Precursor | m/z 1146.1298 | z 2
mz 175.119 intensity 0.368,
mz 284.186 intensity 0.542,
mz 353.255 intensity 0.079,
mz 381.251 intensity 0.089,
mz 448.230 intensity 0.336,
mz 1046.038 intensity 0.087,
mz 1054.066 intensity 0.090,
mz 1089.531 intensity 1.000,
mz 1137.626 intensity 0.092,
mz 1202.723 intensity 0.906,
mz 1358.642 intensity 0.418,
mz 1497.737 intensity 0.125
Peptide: AIPGIIVLRPGDANEVVESWR (0.90)
PTMs: none; Elemental formula: C103H167N29O30; Calculated monoisotopic mass: 2290.2434 Da; Matched intensity: 78%; Observed mass: 2290.245 Da; Order taken from the database: A1-I2, P3-R9, P10-D12, A13-E18, S19-W20
Peak identities: y1 (175.12), internal IPGI (381.25), y3 (448.23), y19(2+) (1054.07), y9 (1089.53), b12 (1202.72), y12 (1358.64)

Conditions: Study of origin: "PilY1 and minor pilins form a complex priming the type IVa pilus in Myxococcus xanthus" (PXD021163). The sample was obtained from Myxococcus xanthus DK 1622. Protease used: trypsin. Note that the instrument was Q Exactive.